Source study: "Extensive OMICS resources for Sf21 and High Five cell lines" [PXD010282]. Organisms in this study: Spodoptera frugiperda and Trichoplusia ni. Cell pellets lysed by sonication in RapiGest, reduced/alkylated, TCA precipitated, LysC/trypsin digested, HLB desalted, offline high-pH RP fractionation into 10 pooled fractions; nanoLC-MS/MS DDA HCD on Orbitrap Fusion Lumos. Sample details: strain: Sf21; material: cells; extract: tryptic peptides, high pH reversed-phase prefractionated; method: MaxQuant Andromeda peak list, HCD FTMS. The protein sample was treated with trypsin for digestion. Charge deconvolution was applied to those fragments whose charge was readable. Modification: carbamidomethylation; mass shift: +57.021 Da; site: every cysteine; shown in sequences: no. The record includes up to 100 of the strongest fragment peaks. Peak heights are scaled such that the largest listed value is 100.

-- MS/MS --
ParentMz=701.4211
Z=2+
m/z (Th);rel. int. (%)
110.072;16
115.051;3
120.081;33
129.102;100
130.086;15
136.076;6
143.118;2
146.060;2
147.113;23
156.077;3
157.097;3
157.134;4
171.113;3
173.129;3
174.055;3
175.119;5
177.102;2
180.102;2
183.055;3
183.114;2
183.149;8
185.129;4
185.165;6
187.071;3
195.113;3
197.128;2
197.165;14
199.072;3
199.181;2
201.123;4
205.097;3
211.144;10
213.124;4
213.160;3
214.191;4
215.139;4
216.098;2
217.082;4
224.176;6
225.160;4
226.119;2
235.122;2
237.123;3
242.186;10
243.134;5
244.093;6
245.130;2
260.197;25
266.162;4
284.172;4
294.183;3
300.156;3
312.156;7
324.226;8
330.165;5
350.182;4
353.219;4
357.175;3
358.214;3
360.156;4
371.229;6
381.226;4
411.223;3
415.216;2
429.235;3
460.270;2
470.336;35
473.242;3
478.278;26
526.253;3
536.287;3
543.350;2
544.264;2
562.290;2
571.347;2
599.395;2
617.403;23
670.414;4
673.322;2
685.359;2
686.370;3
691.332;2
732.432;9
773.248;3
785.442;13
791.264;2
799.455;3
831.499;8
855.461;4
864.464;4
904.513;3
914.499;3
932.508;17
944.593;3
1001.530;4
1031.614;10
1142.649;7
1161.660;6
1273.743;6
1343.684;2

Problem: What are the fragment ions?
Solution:
120.081,Imm-F
129.102,y1-H2O+
130.086,y1-NH3+
147.113,y1+
214.191,a2+
224.176,b2-H2O+
225.160,b2-NH3+
242.186,b2+
260.197,y2+
312.156,internal IES-H2O
324.226,internal PIL
330.165,internal IES
353.219,b3-H2O+
358.214,internal FPI
360.156,internal DFP
371.229,b3+
415.216,internal SLVD
429.235,internal ESLV
470.336,y4+
473.242,internal DFPI
543.350,a5+
571.347,b5+
617.403,y5+
670.414,b6+
732.432,y6+
785.442,b7+
831.499,y7+
904.513,a8+
914.499,b8-H2O+
932.508,b8+
1031.614,y9+
1142.649,b10+
1273.743,y11+

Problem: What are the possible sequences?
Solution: KIESLVDFPILK - near certain

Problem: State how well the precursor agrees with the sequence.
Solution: The calculated m/z equals 701.4212; accordingly, the error equals -0.2 ppm.

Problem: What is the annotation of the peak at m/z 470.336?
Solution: m/z 470.336 is y4+: the last 4 residues (PILK), charge 1+.